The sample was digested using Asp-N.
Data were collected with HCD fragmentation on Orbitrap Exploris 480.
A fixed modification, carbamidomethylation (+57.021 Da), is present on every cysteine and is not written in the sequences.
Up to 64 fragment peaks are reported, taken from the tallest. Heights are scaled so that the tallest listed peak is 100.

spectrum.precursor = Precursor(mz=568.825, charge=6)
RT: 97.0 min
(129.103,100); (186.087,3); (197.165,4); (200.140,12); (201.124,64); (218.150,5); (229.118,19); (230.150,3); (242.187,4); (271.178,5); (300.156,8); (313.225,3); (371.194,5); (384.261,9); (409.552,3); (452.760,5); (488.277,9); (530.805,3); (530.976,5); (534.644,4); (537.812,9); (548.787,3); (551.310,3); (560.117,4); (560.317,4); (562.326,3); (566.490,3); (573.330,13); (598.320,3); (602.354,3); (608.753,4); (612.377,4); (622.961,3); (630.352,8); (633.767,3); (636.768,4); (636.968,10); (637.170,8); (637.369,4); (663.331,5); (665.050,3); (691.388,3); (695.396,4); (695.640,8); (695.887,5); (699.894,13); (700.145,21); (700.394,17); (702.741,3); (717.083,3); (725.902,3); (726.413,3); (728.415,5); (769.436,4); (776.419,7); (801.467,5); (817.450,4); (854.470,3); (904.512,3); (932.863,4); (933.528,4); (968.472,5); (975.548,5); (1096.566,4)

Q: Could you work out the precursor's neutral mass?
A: With 1.00728 as the proton mass, (m/z − 1.00728) × 6 = 3406.906 Da.

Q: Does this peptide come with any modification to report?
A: None to report.

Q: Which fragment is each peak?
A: 218.15 y2 | 663.33 y6 | 776.42 y7 | 904.51 y8 | 452.76 y8^2 | 975.55 y9 | 488.28 y9^2 | 537.81 y10^2 | 573.33 y11^2 | 630.35 y12^2 | 801.47 y15^2 | 534.64 y15^3 | 932.86 y25^3 | 530.81 y29^6 | 229.12 b2 | 300.16 b3 | 371.19 b4 | 612.38 b6 | 725.90 b13^2 | 854.47 b15^2 | 717.08 b19^3 | 200.14 y2-18 | 201.12 a2 | 271.18 int(AAK) | 313.23 int(AKI) | 384.26 int(LAAK) | 530.98 y29^6 isotope

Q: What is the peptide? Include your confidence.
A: DLAAKIPLLRDDEEKVTLKNAVAKLQESTKA - 99%